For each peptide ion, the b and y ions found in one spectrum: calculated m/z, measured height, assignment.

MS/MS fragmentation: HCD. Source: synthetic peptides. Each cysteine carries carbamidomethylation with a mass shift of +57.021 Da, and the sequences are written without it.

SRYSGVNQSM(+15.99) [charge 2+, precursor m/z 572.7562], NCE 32
    166.053	100 [y1]
    244.140	10 [b2]
    253.085	97 [y2]
    325.666	2 [b6^2]
    381.144	5 [y3]
    382.688	7 [b7^2]
    407.204	6 [b3]
    446.717	8 [b8^2]
    490.233	5 [b9^2]
    494.236	12 [b4]
    495.187	7 [y4]
    551.257	29 [b5]
    650.326	85 [b6]
    764.369	75 [b7]
    892.427	74 [b8]
    979.459	32 [b9]

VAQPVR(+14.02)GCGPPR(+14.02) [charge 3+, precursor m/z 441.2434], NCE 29
    171.113	8 [b2]
    189.135	3 [y1]
    286.187	1 [y2]
    299.171	2 [b3]
    383.240	2 [y3]
    414.219	6 [y7^2]
    440.262	3 [y4]
    441.734	6 [b8^2]
    463.753	3 [y8^2]
    512.279	100 [y9^2]
    567.298	4 [b11^2]
    576.309	34 [y10^2]
    611.827	33 [y11^2]
    657.314	2 [y6]

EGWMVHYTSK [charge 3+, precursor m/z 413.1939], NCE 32
    147.113	25 [y1]
    234.145	27 [y2]
    318.161	100 [y5^2]
    335.193	32 [y3]
    367.695	38 [y6^2]
    433.215	54 [y7^2]
    498.256	62 [y4]
    526.255	4 [y8^2]
    635.315	66 [y5]
    734.383	23 [y6]
    865.424	12 [y7]

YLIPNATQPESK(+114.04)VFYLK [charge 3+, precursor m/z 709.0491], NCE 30
    147.113	6 [y1]
    260.197	7 [y2]
    277.155	100 [b2]
    390.239	5 [b3]
    423.260	7 [y3]
    570.329	10 [y4]
    612.835	13 [y9^2]
    669.397	6 [y5]
    727.388	1 [y11^2]
    762.906	3 [y12^2]
    819.928	3 [y13^2]
    851.944	1 [b14^2]
    868.454	60 [y14^2]
    911.535	2 [y6]
    924.996	12 [y15^2]
    998.567	7 [y7]
    1127.609	2 [y8]
    1224.662	38 [y9]
    1352.721	3 [y10]
    1453.769	4 [y11]
    1524.806	2 [y12]

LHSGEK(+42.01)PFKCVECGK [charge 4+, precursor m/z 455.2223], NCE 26
    147.113	4 [y1]
    247.107	1 [y4^2]
    251.150	17 [b2]
    338.182	6 [b3]
    347.680	7 [b6^2]
    364.165	7 [y3]
    375.512	13 [y9^3]
    395.204	1 [b4]
    432.214	2 [y10^3]
    440.704	8 [y7^2]
    493.208	8 [y4]
    514.239	11 [y8^2]
    523.246	10 [y13^3]
    524.246	11 [b5]
    562.765	100 [y9^2]
    592.276	2 [y5]
    613.803	2 [b10^2]
    647.818	2 [y10^2]
    694.352	5 [b6]
    752.307	14 [y6]
    880.402	10 [y7]
    1027.470	2 [y8]

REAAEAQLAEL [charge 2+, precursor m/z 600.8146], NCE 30
    132.102	10 [y1]
    261.145	12 [y2]
    279.138	2 [b5^2]
    314.656	20 [b6^2]
    332.182	6 [y3]
    357.188	1 [b3]
    378.685	37 [b7^2]
    428.225	4 [b4]
    435.227	47 [b8^2]
    445.266	2 [y4]
    470.746	12 [b9^2]
    535.267	1 [b10^2]
    557.268	21 [b5]
    628.305	15 [b6]
    756.363	100 [b7]
    869.448	40 [b8]
    940.485	46 [b9]
    1069.527	13 [b10]